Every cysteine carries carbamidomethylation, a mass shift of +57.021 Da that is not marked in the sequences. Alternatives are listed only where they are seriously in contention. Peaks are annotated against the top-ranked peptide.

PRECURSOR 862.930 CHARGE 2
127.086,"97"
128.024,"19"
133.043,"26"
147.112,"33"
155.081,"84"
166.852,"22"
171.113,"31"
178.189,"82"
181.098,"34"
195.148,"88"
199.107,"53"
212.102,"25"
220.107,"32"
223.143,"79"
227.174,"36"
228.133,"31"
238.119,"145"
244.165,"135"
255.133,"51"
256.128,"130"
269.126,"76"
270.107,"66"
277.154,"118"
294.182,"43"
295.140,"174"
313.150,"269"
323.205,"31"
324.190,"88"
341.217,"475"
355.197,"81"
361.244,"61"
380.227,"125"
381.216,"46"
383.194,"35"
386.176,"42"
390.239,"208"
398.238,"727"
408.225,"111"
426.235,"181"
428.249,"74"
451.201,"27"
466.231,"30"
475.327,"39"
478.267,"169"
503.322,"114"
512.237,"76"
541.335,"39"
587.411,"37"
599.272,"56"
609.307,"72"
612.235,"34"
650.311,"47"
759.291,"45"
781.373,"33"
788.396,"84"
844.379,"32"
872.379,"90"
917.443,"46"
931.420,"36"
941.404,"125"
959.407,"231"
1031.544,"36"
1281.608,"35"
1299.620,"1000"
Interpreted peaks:
ion	m/z
a2	127.086
Imm-C(cam)	133.043
y1	147.112
b2	155.081
int GI	171.113
int PT-H2O	181.098
int PT	199.107
a3	228.133
b3-H2O	238.119
y2	244.165
b3	256.128
int PGD	270.107
b4-H2O	295.140
b4	313.150
y3-H2O	323.205
y3-NH3	324.190
y3	341.217
int IPGD	383.194
a5	398.238
b5-H2O	408.225
b5	426.235
y4	428.249
int PGDIE	512.237
y5	541.335
y12^2	650.311
y7	788.396
y8	917.443
y12-H2O	1281.608
y12	1299.620
Assignment: GPTGIPGDIESCLSPPK, probability 99%
Monoisotopic mass: 1723.8451 Da; Matched intensity: 64%; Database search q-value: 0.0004; Observed mass: 1723.845 Da; Stretches of unproven order: G1-P2, P6-I9, S11-C12

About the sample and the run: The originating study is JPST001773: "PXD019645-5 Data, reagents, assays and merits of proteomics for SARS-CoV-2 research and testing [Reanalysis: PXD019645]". Enzyme used for proteolysis: trypsin. Spectrometer: Orbitrap Fusion Lumos.